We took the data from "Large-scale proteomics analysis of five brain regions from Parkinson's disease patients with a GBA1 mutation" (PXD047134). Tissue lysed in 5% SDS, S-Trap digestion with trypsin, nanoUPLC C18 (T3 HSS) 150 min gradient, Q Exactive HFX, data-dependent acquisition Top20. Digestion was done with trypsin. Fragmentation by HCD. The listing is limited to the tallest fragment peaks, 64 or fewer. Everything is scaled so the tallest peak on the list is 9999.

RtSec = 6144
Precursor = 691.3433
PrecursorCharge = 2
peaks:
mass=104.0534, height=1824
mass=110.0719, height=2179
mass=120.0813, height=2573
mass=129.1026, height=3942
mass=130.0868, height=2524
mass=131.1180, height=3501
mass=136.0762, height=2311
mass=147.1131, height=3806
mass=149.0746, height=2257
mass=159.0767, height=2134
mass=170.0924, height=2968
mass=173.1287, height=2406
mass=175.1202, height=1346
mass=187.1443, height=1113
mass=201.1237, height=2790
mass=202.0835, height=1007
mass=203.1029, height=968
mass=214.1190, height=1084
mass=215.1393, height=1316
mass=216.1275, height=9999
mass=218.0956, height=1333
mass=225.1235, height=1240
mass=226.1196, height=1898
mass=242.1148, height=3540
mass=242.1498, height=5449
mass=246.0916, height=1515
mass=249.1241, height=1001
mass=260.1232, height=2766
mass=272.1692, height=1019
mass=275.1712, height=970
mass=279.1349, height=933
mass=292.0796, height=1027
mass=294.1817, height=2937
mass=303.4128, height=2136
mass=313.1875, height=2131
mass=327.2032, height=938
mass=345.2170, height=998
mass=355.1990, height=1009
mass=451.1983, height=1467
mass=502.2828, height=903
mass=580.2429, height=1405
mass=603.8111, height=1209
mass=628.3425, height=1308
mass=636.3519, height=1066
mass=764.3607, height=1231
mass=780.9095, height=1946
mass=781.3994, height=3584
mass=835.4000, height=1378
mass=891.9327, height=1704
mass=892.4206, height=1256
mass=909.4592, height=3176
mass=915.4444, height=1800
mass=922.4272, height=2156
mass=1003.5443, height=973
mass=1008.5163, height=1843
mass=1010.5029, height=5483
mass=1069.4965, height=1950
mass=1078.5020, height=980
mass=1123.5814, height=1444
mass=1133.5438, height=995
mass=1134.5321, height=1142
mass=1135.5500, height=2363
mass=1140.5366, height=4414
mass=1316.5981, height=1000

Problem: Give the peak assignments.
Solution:
* 147.1131 = y1
* 451.1983 = y4
* 580.2429 = y5
* 764.3607 = y7
* 835.4000 = y8
* 922.4272 = y9
* 1069.4965 = y10
* 1140.5366 = y11
* 242.1498 = b2
* 313.1875 = b3
* 129.1026 = y1-18
* 130.0868 = y1-17
* 225.1235 = b2-17
* 120.0813 = imm F

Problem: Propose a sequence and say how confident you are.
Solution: LQAFSAAIESCNK
Conf.: 99%

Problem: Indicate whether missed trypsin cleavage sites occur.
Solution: No missed sites.

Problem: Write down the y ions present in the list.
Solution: y1, y4, y5, y7, y8, y9, y10 and y11.

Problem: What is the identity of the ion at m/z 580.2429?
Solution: The ion y5 accounts for m/z 580.2429: the last 5 residues (ESCNK), charge 1+.

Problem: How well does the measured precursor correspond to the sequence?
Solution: The calculated m/z is 691.3427, so the error is +0.9 ppm.